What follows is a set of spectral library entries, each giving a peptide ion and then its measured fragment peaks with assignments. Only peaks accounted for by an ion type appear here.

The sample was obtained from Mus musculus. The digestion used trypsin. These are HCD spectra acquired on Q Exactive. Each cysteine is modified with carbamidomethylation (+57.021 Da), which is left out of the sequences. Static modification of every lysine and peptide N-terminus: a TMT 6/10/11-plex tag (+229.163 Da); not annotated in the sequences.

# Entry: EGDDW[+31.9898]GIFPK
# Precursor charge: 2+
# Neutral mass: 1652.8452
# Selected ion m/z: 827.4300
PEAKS
120.081=1092 "immonium F"
230.170=9170 "tag ion"
331.218=1536 "a1+"
359.213=2235 "b1+"
376.276=3538 "y1+"
416.234=634 "b2+"
473.329=10000 "y2+"
531.262=3699 "b3+"
620.398=1700 "y3+"
646.288=3699 "b4+"
790.503=371 "y5+"
836.363=493 "a5+"
864.356=824 "b5+"
893.391=591 "a6+"
921.379=2483 "b6+"
991.545=438 "y6-NH3+"
1006.469=2236 "a7+"
1008.571=301 "y6+"
1034.464=2231 "b7+"
1153.536=776 "a8+"
1181.532=924 "b8+"
Certainty: 90%